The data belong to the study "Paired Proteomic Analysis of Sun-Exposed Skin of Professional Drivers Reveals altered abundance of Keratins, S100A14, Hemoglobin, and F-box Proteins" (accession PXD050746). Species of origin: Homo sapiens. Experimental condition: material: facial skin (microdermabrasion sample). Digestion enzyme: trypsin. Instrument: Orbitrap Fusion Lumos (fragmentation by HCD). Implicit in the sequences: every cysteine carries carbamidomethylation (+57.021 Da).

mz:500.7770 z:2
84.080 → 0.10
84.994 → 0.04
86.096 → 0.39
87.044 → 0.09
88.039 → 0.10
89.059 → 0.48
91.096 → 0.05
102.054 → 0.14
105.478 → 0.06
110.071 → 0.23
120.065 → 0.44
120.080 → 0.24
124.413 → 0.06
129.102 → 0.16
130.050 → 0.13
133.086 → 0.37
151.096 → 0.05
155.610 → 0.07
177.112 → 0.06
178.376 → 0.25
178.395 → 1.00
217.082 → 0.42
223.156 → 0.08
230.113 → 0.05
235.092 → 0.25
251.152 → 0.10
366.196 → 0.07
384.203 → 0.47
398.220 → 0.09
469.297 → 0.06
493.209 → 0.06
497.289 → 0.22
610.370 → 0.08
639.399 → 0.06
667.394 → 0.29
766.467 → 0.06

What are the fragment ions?
120.065 y1 +T, 235.092 y2 +D, 384.203 b3 +VFH, 497.289 b4 +L, 610.370 b5 +L, 667.394 b6 +G, 766.467 b7 +V, 102.054 y1-H2O, 217.082 y2-H2O, 366.196 b3-H2O, 639.399 a6, 223.156 int. HL-CO, 251.152 int. HL, 398.220 int. FHL, 86.096 Imm-L/I, 88.039 Imm-D, 110.071 Imm-H, 120.080 Imm-F

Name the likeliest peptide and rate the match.
#1 VFHLLGVDT [99%]

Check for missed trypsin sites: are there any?
No, none.

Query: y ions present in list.
y1 and y2.

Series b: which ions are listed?
b3, b4, b5, b6 and b7.